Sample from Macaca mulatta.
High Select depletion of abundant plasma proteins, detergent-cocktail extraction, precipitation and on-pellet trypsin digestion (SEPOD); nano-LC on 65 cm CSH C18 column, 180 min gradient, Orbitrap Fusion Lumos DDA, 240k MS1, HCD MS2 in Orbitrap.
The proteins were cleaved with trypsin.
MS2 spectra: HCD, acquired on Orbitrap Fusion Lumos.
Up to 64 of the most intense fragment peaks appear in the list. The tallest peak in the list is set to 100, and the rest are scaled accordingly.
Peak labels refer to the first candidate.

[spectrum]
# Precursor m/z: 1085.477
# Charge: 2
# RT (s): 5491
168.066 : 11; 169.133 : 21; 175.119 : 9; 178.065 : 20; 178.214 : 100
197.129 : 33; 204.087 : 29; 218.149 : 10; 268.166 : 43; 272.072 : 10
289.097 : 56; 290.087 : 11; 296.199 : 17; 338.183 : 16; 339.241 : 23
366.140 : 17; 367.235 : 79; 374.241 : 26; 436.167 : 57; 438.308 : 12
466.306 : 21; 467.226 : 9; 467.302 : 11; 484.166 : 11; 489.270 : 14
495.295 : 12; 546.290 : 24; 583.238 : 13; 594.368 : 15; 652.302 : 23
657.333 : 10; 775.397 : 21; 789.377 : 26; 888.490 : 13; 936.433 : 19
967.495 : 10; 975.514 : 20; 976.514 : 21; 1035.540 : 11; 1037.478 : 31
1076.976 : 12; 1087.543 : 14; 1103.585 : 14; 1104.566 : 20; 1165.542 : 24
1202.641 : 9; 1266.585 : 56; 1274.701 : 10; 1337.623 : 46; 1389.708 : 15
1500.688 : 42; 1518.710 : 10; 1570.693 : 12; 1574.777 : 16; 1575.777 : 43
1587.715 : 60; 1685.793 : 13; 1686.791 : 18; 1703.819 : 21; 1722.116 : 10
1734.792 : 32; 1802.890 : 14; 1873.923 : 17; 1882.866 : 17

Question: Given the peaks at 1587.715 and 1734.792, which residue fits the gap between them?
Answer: Between the peaks lies a gap of 147.077, matching phenylalanine (F), for which the residue mass is 147.068.

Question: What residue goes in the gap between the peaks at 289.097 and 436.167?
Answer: The match is phenylalanine (F): gap 147.070, residue mass 147.068.

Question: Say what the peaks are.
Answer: 175.119: y1 +R; 338.183: y2 +Y; 467.226: y3 +E; 652.302: y5 +NA; 789.377: y6 +H; 936.433: y7 +F; 1037.478: y8 +T; 1165.542: y9 +Q; 1266.585: y10 +T; 1337.623: y11 +A; 1500.688: y12 +Y; 1587.715: y13 +S; 1734.792: y14 +F; 289.097: b2 +C[Carbamidomethyl]Q; 436.167: b3 +F; 583.238: b4 +F; 1570.693: y13-NH3; 272.072: b2-NH3; 1076.976: precursor-NH3(2+)

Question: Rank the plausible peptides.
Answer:
1. C[Carbamidomethyl]QFFSYATQTFHNAEYR | 0.99
Probable second peptide in the scan: VPVAVQGEDAVQSLTQGDGVAK, 2+, precursor 1084.57. Ions: 197.129: b2; 218.149: y2; 296.199: b3; 367.235: b4; 374.241: y4; 466.306: b5; 489.270: y5; 546.290: y6; 775.397: y8; 975.514: y10; 1202.641: y12; 1574.777: y16